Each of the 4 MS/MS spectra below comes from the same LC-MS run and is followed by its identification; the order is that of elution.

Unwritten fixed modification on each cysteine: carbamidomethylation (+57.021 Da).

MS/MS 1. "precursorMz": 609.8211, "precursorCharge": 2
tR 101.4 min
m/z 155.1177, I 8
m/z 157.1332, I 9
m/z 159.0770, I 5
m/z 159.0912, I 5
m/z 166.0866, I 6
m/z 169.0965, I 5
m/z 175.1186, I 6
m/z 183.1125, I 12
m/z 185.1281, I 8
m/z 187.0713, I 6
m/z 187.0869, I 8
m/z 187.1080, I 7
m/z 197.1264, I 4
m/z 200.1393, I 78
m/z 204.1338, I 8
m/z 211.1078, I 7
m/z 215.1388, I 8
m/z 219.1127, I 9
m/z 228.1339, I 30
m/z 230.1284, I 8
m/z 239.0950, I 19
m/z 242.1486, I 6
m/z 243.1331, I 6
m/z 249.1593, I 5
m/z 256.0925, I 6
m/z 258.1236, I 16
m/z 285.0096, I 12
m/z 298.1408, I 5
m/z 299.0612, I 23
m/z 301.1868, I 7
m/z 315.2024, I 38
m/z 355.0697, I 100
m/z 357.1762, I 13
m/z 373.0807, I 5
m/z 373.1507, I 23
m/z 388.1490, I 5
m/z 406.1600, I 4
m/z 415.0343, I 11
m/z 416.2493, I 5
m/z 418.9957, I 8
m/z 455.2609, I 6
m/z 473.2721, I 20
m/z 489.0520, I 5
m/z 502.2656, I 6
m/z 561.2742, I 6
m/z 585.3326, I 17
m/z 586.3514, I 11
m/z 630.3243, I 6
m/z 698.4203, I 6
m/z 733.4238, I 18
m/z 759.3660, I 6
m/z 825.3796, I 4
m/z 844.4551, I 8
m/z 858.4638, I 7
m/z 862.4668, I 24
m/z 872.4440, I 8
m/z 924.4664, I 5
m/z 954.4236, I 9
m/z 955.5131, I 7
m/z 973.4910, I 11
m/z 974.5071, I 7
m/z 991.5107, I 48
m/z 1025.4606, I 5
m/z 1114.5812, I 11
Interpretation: NLEEFLGTPAK (confidence 0.99)
Modifications: none; Mass error: -1.3 ppm; Cleavages seen: 7 of 10; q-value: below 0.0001
Ions assigned:
m/z 155.1177, I 8, ann ?
m/z 157.1332, I 9, ann ?
m/z 159.0770, I 5, ann ?
m/z 159.0912, I 5, ann ?
m/z 166.0866, I 6, ann ?
m/z 169.0965, I 5, ann ?
m/z 175.1186, I 6, ann ?
m/z 183.1125, I 12, ann ?
m/z 185.1281, I 8, ann ?
m/z 187.0713, I 6, ann ?
m/z 187.0869, I 8, ann ?
m/z 187.1080, I 7, ann ?
m/z 197.1264, I 4, ann ?
m/z 200.1393, I 78, ann a2
m/z 204.1338, I 8, ann ?
m/z 211.1078, I 7, ann b2-NH3
m/z 215.1388, I 8, ann ?
m/z 219.1127, I 9, ann ?
m/z 228.1339, I 30, ann b2
m/z 230.1284, I 8, ann ?
m/z 239.0950, I 19, ann ?
m/z 242.1486, I 6, ann ?
m/z 243.1331, I 6, ann ?
m/z 249.1593, I 5, ann ?
m/z 256.0925, I 6, ann ?
m/z 258.1236, I 16, ann ?
m/z 285.0096, I 12, ann ?
m/z 298.1408, I 5, ann ?
m/z 299.0612, I 23, ann ?
m/z 301.1868, I 7, ann ?
m/z 315.2024, I 38, ann y3
m/z 355.0697, I 100, ann ?
m/z 357.1762, I 13, ann b3
m/z 373.0807, I 5, ann ?
m/z 373.1507, I 23, ann ?
m/z 388.1490, I 5, ann EEF-H2O internal
m/z 406.1600, I 4, ann EEF internal
m/z 415.0343, I 11, ann ?
m/z 416.2493, I 5, ann y4
m/z 418.9957, I 8, ann ?
m/z 455.2609, I 6, ann y5-H2O
m/z 473.2721, I 20, ann y5
m/z 489.0520, I 5, ann ?
m/z 502.2656, I 6, ann ?
m/z 561.2742, I 6, ann ?
m/z 585.3326, I 17, ann ?
m/z 586.3514, I 11, ann y6
m/z 630.3243, I 6, ann ?
m/z 698.4203, I 6, ann ?
m/z 733.4238, I 18, ann y7
m/z 759.3660, I 6, ann ?
m/z 825.3796, I 4, ann ?
m/z 844.4551, I 8, ann y8-H2O
m/z 858.4638, I 7, ann ?
m/z 862.4668, I 24, ann y8
m/z 872.4440, I 8, ann ?
m/z 924.4664, I 5, ann ?
m/z 954.4236, I 9, ann ?
m/z 955.5131, I 7, ann ?
m/z 973.4910, I 11, ann y9-H2O
m/z 974.5071, I 7, ann ?
m/z 991.5107, I 48, ann y9
m/z 1025.4606, I 5, ann ?
m/z 1114.5812, I 11, ann ?

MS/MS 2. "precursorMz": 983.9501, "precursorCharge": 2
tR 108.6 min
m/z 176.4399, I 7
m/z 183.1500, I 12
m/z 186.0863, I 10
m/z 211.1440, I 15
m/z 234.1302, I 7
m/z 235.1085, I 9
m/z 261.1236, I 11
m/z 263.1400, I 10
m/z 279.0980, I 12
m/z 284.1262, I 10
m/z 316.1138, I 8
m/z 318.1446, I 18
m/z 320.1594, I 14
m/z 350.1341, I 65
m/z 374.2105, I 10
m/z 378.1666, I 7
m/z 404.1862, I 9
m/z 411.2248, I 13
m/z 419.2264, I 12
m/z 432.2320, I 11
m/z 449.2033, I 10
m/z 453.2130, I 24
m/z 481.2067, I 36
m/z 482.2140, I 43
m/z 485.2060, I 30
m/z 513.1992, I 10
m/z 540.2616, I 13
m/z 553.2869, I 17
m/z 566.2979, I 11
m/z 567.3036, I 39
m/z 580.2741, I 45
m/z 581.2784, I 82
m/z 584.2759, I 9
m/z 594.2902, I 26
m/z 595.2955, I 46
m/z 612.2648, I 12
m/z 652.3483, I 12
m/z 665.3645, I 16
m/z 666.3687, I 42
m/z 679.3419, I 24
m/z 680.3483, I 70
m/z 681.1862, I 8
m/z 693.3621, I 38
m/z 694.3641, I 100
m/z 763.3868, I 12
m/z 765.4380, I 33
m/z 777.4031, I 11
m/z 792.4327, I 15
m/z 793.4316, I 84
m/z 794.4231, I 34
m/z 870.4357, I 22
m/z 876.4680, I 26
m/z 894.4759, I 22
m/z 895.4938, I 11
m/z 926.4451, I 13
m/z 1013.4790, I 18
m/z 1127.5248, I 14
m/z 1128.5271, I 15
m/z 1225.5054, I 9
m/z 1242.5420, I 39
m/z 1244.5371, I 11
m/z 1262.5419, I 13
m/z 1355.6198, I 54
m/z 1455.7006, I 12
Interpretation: YADYVIDNSGSIEETYK (confidence 0.99)
Modifications: none; Mass error: +0.7 ppm; Cleavages seen: 10 of 16; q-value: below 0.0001
Ions assigned:
m/z 176.4399, I 7, ann ?
m/z 183.1500, I 12, ann ?
m/z 186.0863, I 10, ann ?
m/z 211.1440, I 15, ann ?
m/z 234.1302, I 7, ann ?
m/z 235.1085, I 9, ann b2
m/z 261.1236, I 11, ann ?
m/z 263.1400, I 10, ann ?
m/z 279.0980, I 12, ann ?
m/z 284.1262, I 10, ann ?
m/z 316.1138, I 8, ann ?
m/z 318.1446, I 18, ann ?
m/z 320.1594, I 14, ann ?
m/z 350.1341, I 65, ann b3
m/z 374.2105, I 10, ann ?
m/z 378.1666, I 7, ann ?
m/z 404.1862, I 9, ann ?
m/z 411.2248, I 13, ann y3
m/z 419.2264, I 12, ann ?
m/z 432.2320, I 11, ann ?
m/z 449.2033, I 10, ann ?
m/z 453.2130, I 24, ann ?
m/z 481.2067, I 36, ann ?
m/z 482.2140, I 43, ann ?
m/z 485.2060, I 30, ann a4
m/z 513.1992, I 10, ann b4
m/z 540.2616, I 13, ann y4
m/z 553.2869, I 17, ann ?
m/z 566.2979, I 11, ann ?
m/z 567.3036, I 39, ann ?
m/z 580.2741, I 45, ann ?
m/z 581.2784, I 82, ann ?
m/z 584.2759, I 9, ann ?
m/z 594.2902, I 26, ann ?
m/z 595.2955, I 46, ann ?
m/z 612.2648, I 12, ann b5
m/z 652.3483, I 12, ann ?
m/z 665.3645, I 16, ann ?
m/z 666.3687, I 42, ann ?
m/z 679.3419, I 24, ann ?
m/z 680.3483, I 70, ann ?
m/z 681.1862, I 8, ann ?
m/z 693.3621, I 38, ann ?
m/z 694.3641, I 100, ann ?
m/z 763.3868, I 12, ann ?
m/z 765.4380, I 33, ann ?
m/z 777.4031, I 11, ann ?
m/z 792.4327, I 15, ann ?
m/z 793.4316, I 84, ann ?
m/z 794.4231, I 34, ann ?
m/z 870.4357, I 22, ann ?
m/z 876.4680, I 26, ann ?
m/z 894.4759, I 22, ann ?
m/z 895.4938, I 11, ann ?
m/z 926.4451, I 13, ann y8
m/z 1013.4790, I 18, ann y9
m/z 1127.5248, I 14, ann y10
m/z 1128.5271, I 15, ann y10 iso1
m/z 1225.5054, I 9, ann y11-NH3
m/z 1242.5420, I 39, ann y11
m/z 1244.5371, I 11, ann ?
m/z 1262.5419, I 13, ann ?
m/z 1355.6198, I 54, ann y12
m/z 1455.7006, I 12, ann ?

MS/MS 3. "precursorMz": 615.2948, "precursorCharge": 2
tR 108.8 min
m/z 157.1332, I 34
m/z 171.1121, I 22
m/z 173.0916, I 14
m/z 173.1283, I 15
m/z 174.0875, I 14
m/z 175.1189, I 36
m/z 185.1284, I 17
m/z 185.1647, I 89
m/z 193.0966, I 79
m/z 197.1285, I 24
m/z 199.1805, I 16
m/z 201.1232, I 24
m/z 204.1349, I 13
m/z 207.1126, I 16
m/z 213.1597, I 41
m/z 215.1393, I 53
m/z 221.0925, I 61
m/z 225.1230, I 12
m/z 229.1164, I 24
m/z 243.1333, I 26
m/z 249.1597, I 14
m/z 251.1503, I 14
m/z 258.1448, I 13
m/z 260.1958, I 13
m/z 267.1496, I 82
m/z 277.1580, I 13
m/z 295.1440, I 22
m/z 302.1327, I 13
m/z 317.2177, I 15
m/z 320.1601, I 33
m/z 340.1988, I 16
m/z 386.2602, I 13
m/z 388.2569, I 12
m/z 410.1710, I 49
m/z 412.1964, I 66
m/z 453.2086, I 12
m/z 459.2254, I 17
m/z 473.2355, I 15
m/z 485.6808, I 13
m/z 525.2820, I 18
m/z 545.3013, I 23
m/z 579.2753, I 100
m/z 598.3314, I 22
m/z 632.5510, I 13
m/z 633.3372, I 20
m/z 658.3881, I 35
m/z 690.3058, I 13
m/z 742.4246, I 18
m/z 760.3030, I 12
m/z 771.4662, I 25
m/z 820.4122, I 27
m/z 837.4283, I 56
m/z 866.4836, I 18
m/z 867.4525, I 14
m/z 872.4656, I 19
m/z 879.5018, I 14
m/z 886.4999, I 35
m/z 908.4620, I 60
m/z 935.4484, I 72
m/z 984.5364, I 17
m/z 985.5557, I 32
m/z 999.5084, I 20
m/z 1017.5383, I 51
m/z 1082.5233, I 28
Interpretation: FFDLQPYGDK (confidence 0.90)
Modifications: none; Mass error: -1.1 ppm; Cleavages seen: 4 of 9; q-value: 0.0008
Ions assigned:
m/z 157.1332, I 34, ann ?
m/z 171.1121, I 22, ann ?
m/z 173.0916, I 14, ann ?
m/z 173.1283, I 15, ann ?
m/z 174.0875, I 14, ann ?
m/z 175.1189, I 36, ann ?
m/z 185.1284, I 17, ann ?
m/z 185.1647, I 89, ann ?
m/z 193.0966, I 79, ann ?
m/z 197.1285, I 24, ann ?
m/z 199.1805, I 16, ann ?
m/z 201.1232, I 24, ann ?
m/z 204.1349, I 13, ann ?
m/z 207.1126, I 16, ann ?
m/z 213.1597, I 41, ann ?
m/z 215.1393, I 53, ann ?
m/z 221.0925, I 61, ann ?
m/z 225.1230, I 12, ann ?
m/z 229.1164, I 24, ann ?
m/z 243.1333, I 26, ann ?
m/z 249.1597, I 14, ann ?
m/z 251.1503, I 14, ann ?
m/z 258.1448, I 13, ann ?
m/z 260.1958, I 13, ann ?
m/z 267.1496, I 82, ann a2
m/z 277.1580, I 13, ann ?
m/z 295.1440, I 22, ann b2
m/z 302.1327, I 13, ann y3-NH3
m/z 317.2177, I 15, ann ?
m/z 320.1601, I 33, ann ?
m/z 340.1988, I 16, ann ?
m/z 386.2602, I 13, ann ?
m/z 388.2569, I 12, ann ?
m/z 410.1710, I 49, ann b3
m/z 412.1964, I 66, ann ?
m/z 453.2086, I 12, ann ?
m/z 459.2254, I 17, ann y8-H2O 2+
m/z 473.2355, I 15, ann ?
m/z 485.6808, I 13, ann ?
m/z 525.2820, I 18, ann ?
m/z 545.3013, I 23, ann ?
m/z 579.2753, I 100, ann y5
m/z 598.3314, I 22, ann ?
m/z 632.5510, I 13, ann ?
m/z 633.3372, I 20, ann ?
m/z 658.3881, I 35, ann ?
m/z 690.3058, I 13, ann y6-NH3
m/z 742.4246, I 18, ann ?
m/z 760.3030, I 12, ann ?
m/z 771.4662, I 25, ann ?
m/z 820.4122, I 27, ann y7
m/z 837.4283, I 56, ann ?
m/z 866.4836, I 18, ann ?
m/z 867.4525, I 14, ann ?
m/z 872.4656, I 19, ann ?
m/z 879.5018, I 14, ann ?
m/z 886.4999, I 35, ann ?
m/z 908.4620, I 60, ann ?
m/z 935.4484, I 72, ann y8
m/z 984.5364, I 17, ann ?
m/z 985.5557, I 32, ann ?
m/z 999.5084, I 20, ann ?
m/z 1017.5383, I 51, ann ?
m/z 1082.5233, I 28, ann y9

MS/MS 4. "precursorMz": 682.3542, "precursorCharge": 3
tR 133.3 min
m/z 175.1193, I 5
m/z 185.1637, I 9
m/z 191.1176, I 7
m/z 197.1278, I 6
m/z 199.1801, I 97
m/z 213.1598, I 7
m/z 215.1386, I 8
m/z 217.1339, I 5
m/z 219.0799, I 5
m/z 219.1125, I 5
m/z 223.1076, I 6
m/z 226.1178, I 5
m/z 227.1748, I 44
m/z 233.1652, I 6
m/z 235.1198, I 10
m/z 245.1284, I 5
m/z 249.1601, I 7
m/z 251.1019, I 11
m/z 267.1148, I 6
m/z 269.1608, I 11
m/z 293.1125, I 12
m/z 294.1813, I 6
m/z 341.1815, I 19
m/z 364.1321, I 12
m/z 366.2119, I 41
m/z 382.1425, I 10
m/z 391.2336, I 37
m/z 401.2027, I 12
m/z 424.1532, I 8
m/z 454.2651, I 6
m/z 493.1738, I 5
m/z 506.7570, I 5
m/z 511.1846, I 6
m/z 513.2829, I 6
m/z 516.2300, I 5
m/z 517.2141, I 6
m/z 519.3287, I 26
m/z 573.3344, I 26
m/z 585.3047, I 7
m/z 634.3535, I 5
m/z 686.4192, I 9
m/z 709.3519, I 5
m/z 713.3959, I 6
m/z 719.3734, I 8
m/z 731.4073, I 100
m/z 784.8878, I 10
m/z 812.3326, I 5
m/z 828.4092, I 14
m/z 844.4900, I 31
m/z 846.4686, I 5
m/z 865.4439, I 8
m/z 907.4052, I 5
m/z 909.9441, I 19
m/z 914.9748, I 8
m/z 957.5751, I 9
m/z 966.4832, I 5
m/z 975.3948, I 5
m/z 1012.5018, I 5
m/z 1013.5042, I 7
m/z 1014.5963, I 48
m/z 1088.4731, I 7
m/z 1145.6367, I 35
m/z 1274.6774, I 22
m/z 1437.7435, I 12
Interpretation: ILYSMYEMGLLPDKPFK (confidence 0.99)
Modifications: none; Mass error: -0.3 ppm; Cleavages seen: 15 of 16; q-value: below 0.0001
Ions assigned:
m/z 175.1193, I 5, ann ?
m/z 185.1637, I 9, ann ?
m/z 191.1176, I 7, ann ?
m/z 197.1278, I 6, ann ?
m/z 199.1801, I 97, ann a2
m/z 213.1598, I 7, ann ?
m/z 215.1386, I 8, ann ?
m/z 217.1339, I 5, ann PF-CO internal
m/z 219.0799, I 5, ann SM internal
m/z 219.1125, I 5, ann ?
m/z 223.1076, I 6, ann YS-CO internal
m/z 226.1178, I 5, ann ?
m/z 227.1748, I 44, ann b2
m/z 233.1652, I 6, ann ?
m/z 235.1198, I 10, ann ?
m/z 245.1284, I 5, ann PF internal
m/z 249.1601, I 7, ann ?
m/z 251.1019, I 11, ann YS internal
m/z 267.1148, I 6, ann ?
m/z 269.1608, I 11, ann ?
m/z 293.1125, I 12, ann YE internal
m/z 294.1813, I 6, ann y2
m/z 341.1815, I 19, ann PDK internal
m/z 364.1321, I 12, ann YSM-H2O internal
m/z 366.2119, I 41, ann ?
m/z 382.1425, I 10, ann YSM internal
m/z 391.2336, I 37, ann y3
m/z 401.2027, I 12, ann ?
m/z 424.1532, I 8, ann MYE internal
m/z 454.2651, I 6, ann LPDK internal
m/z 493.1738, I 5, ann ?
m/z 506.7570, I 5, ann ?
m/z 511.1846, I 6, ann SMYE internal
m/z 513.2829, I 6, ann ?
m/z 516.2300, I 5, ann ?
m/z 517.2141, I 6, ann ?
m/z 519.3287, I 26, ann y4
m/z 573.3344, I 26, ann ?
m/z 585.3047, I 7, ann PDKPF internal
m/z 634.3535, I 5, ann y5
m/z 686.4192, I 9, ann ?
m/z 709.3519, I 5, ann ?
m/z 713.3959, I 6, ann y6-H2O
m/z 719.3734, I 8, ann y12 2+
m/z 731.4073, I 100, ann y6
m/z 784.8878, I 10, ann y13 2+
m/z 812.3326, I 5, ann ?
m/z 828.4092, I 14, ann y14 2+
m/z 844.4900, I 31, ann y7
m/z 846.4686, I 5, ann ?
m/z 865.4439, I 8, ann ?
m/z 907.4052, I 5, ann ?
m/z 909.9441, I 19, ann y15 2+
m/z 914.9748, I 8, ann ?
m/z 957.5751, I 9, ann y8
m/z 966.4832, I 5, ann y16 2+
m/z 975.3948, I 5, ann ?
m/z 1012.5018, I 5, ann ?
m/z 1013.5042, I 7, ann ?
m/z 1014.5963, I 48, ann y9
m/z 1088.4731, I 7, ann b9
m/z 1145.6367, I 35, ann y10
m/z 1274.6774, I 22, ann y11
m/z 1437.7435, I 12, ann y12

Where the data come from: Organism: Aquifex aeolicus. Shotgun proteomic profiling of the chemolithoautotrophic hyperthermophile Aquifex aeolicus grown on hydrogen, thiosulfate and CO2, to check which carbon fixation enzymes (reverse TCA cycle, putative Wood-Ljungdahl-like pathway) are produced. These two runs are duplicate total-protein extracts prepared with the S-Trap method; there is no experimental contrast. Sample details: strain: VF5; material: cells; medium: SME mineral medium with thiosulfate under H2/CO2; time: late exponential phase; extract: total protein extract (5% SDS), S-Trap digestion. The proteins underwent trypsin digestion. Instrument: Q Exactive, HCD.